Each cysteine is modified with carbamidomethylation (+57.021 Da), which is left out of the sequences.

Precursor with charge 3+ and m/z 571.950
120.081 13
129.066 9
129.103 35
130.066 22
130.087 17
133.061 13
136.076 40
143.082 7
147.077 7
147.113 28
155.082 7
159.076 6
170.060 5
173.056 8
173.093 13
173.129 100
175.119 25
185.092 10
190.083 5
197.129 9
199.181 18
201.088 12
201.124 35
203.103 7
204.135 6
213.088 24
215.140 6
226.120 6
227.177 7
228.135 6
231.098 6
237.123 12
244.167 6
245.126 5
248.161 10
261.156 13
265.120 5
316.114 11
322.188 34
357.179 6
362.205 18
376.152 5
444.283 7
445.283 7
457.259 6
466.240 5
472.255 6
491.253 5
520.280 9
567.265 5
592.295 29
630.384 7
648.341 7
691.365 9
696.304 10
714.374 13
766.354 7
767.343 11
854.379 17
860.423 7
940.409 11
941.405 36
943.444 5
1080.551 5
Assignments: y1-H2O 129.103, y1-NH3 130.087, Y immonium 136.076, y1 147.113, y4-NH3^2+ 173.093, y2 204.135, y5-H2O^2+ 237.123, y3 261.156, internal EVQ 357.179, y4 362.205, internal PDY 376.152, y5 491.253, b4 520.280, y6 592.295, b5 648.341, y7 691.365, b7 860.423
Plausible peptides:
* KYEVQPDYVTETGGK - very strong, 99%
Formula: C76H116N18O27; Calculated mass: 1712.8257 Da; Protein match: Protein let-418 (let-418, G5EBZ4); Protein positions: 587-601; Order not shown by the fragments: K1-V4, P6-D7

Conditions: Organisms in this study: Caenorhabditis elegans and Homo sapiens. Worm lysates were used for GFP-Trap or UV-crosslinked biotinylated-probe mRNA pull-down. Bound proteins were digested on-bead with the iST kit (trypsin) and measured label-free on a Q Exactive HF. For digestion, trypsin was used. Mass spectrometer Q Exactive HF, fragmentation HCD.